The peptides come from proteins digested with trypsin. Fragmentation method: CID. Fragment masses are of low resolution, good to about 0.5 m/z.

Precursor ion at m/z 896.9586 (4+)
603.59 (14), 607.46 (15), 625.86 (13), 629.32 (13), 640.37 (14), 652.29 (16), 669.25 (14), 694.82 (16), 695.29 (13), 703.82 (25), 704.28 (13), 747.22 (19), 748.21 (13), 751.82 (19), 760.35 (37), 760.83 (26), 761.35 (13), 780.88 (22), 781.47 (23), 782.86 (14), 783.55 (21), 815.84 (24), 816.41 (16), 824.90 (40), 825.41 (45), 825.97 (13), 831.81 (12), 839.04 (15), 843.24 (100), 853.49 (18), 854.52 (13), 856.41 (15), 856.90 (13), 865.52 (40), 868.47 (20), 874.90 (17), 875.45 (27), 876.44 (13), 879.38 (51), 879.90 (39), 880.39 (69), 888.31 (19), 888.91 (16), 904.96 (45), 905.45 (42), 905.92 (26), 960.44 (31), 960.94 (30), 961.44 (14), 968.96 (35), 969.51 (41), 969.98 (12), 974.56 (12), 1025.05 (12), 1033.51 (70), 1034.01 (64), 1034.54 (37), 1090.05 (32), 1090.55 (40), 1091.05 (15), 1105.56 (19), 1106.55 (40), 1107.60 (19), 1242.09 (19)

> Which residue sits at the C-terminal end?
K, that is, lysine.

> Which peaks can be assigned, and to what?
607.46 y2, 856.41 y13²⁺, 904.96 y14²⁺, 968.96 y15²⁺, 1033.51 y16²⁺, 1090.55 y17²⁺, 974.56 b6, 703.82 b10²⁺, 760.35 b11²⁺, 824.90 b12²⁺, 888.91 b13²⁺

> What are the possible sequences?
SEPVK[TMTpro]EESSELEQPFAQDTSSVGPDRK[TMTpro]
Posterior probability: 99%

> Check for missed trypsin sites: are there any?
2 skipped, after K5 and R26.

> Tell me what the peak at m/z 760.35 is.
At m/z 760.35 the ion is b11²⁺, which denotes the first 11 residues (SEPVKEESSEL), charge 2+.

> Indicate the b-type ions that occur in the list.
b6, b10, b11, b12 and b13.

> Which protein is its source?
Scaffold attachment factor B1 (SAFB, Q15424), residues 227 to 253; number of other genes with the same peptide: 1.